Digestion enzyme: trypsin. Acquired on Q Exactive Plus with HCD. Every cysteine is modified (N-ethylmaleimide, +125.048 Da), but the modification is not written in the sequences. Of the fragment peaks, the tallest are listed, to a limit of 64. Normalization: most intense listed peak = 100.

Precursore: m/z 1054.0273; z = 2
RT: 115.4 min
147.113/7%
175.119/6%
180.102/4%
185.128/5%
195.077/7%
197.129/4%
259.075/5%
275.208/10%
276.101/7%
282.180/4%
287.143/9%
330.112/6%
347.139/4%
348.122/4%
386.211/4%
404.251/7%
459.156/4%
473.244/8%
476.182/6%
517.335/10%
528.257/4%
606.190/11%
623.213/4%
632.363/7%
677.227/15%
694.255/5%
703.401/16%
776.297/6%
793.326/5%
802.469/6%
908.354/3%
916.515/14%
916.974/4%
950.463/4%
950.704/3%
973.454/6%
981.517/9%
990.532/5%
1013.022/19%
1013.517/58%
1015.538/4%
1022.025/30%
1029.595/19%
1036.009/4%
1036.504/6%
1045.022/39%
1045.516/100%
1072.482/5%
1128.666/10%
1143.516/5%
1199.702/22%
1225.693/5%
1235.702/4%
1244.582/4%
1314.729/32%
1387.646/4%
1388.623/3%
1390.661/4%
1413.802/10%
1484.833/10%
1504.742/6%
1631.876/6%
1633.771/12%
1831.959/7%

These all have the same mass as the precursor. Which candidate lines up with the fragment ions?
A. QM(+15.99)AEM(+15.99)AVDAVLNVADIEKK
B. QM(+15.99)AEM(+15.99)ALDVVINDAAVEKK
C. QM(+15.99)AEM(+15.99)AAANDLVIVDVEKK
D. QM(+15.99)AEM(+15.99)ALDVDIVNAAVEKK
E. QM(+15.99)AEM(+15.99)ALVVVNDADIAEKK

QM(+15.99)AEM(+15.99)AVDAVLNVADIEKK, option A.

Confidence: 99%
Assignments: y1 (147.113); y2 (275.208); y3 (404.251); y4 (517.335); y5 (632.363); y6 (703.401); y7 (802.469); y8 (916.515); y9 (1029.595); y10 (1128.666); y11 (1199.702); y12 (1314.729); y13 (1413.802); y14 (1484.833); y15 (1631.876); y17 (1831.959); b2 (276.101); b3 (347.139); b4 (476.182); b5 (623.213); b6 (694.255); b7 (793.326); b8 (908.354); b2-NH3 (259.075); b3-NH3 (330.112); b4-NH3 (459.156); b5-NH3 (606.190); b6-NH3 (677.227); b7-NH3 (776.297); parent-CH4SO 2+ (1022.025); parent-H2O 2+ (1045.022); parent-NH3 2+ (1045.516); int. M(+15.99)AE (348.122)